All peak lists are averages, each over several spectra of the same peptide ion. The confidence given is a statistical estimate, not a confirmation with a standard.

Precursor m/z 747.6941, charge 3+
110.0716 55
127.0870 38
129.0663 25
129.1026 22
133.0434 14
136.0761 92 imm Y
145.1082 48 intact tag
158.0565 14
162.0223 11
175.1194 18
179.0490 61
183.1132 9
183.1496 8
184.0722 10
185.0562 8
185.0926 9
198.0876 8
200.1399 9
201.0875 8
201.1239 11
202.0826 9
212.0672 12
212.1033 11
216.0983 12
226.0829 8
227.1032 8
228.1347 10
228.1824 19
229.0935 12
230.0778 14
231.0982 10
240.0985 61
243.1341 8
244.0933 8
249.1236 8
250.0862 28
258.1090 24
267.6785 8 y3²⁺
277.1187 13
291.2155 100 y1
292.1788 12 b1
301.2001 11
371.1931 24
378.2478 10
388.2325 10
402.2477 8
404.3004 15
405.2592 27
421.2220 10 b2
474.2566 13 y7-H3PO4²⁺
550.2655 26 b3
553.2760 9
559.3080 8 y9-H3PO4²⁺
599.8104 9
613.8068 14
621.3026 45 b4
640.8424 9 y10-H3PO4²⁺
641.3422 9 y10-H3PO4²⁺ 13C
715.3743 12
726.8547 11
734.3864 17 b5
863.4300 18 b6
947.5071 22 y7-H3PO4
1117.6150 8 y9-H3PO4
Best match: (itraq4)-FEEALEYGISQES(ph)SRK(itraq4)
ID confidence: weak, 60%
Next best: (itraq4)-FEEALEYGISQESS(ph)RK(itraq4), very weak, 25%; (itraq4)-FEEALEYGIS(ph)QESSRK(itraq4), very weak, 10%

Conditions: The sample was sourced from Plasmodium falciparum. The technique used to fragment the peptides was HCD.